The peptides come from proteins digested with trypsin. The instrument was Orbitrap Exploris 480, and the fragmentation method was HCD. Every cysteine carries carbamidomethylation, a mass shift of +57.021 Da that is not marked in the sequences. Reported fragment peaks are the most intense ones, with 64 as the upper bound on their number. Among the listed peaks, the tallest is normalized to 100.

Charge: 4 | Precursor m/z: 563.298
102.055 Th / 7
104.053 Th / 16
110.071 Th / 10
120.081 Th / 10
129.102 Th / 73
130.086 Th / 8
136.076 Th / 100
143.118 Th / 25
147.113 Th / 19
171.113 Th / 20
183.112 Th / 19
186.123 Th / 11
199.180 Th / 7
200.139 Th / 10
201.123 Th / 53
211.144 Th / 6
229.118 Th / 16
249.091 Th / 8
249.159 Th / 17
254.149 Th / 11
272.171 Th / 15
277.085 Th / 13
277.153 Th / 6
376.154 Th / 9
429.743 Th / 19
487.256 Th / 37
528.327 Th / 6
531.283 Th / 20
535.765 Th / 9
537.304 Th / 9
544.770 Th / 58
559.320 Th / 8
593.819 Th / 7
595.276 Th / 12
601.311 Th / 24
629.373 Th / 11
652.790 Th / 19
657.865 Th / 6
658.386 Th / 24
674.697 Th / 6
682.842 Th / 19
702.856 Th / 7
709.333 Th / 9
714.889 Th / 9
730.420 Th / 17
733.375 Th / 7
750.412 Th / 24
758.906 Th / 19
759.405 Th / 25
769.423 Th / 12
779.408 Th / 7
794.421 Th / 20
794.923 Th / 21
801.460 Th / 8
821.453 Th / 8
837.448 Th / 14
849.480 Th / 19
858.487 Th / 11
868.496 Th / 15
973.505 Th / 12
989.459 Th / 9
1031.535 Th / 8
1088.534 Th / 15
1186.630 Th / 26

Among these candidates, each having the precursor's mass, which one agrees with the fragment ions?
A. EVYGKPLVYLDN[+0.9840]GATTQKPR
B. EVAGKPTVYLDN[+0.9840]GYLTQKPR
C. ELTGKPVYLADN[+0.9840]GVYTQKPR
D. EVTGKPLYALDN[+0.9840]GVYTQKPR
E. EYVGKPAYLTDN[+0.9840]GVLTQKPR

Answer: A

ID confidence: 0.99
Interpreted peaks: y2 at 272.171 | y4 at 528.327 | y5 at 629.373 | y6 at 730.420 | y7 at 801.460 | y8 at 858.487 | y8²⁺ at 429.743 | y9 at 973.505 | y9²⁺ at 487.256 | y10 at 1088.534 | y10²⁺ at 544.770 | y11²⁺ at 601.311 | y12²⁺ at 682.842 | y15²⁺ at 837.448 | y18³⁺ at 674.697 | b2 at 229.118 | y10-H2O²⁺ at 535.765 | b7-H2O at 769.423 | b8-H2O at 868.496 | a1 at 102.055 | a2 at 201.123 | int. GK at 186.123 | int. PL at 211.144 | int. YL-CO at 249.159 | int. YL at 277.153 | immonium Y at 136.076